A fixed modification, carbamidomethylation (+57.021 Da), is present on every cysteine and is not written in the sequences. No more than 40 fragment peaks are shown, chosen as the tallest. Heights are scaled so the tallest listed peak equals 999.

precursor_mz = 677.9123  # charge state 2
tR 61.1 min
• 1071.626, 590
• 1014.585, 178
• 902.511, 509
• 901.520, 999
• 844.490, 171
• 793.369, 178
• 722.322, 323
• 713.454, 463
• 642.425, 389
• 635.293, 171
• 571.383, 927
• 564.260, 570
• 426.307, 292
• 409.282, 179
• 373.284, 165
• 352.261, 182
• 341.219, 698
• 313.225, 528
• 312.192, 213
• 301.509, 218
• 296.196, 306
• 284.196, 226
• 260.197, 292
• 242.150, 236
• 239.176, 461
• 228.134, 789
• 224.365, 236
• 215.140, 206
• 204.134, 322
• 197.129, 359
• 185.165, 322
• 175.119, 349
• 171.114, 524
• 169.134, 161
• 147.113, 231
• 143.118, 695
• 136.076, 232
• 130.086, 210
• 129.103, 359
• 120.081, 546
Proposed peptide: LGIGLGMAAPTILK
Posterior probability: 70%
Not ruled out: IGIGLGMAAPTILK, 30%
Mass alone cannot separate the I and L versions.
Fragment matches (first sequence): 901.520 (y9); 571.383 (y5); 228.134 (internal GIG); 341.219 (b4); 143.118 (a2); 1071.626 (y11); 313.225 (a4); 171.114 (b2); 713.454 (y7); 642.425 (y6); 129.103 (y1-H2O); 197.129 (internal TI-H2O); 260.197 (y2); 147.113 (y1); 284.196 (b3); 312.192 (internal PTI); 130.086 (y1-NH3); 215.140 (internal TI); 1014.585 (y10); 844.490 (y8); 373.284 (y3)
Looks chimeric with: LVAGIQDLGGAGLSCATSELASAGSGGMR [z=4] - 175.119 (y1); 564.260 (y6); 635.293 (y7); 722.322 (y8); 793.369 (y9)

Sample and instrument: Species of origin: Streptomyces peucetius subsp. caesius. Digestion protease: trypsin. Fragmentation: HCD; instrument: Q Exactive HF.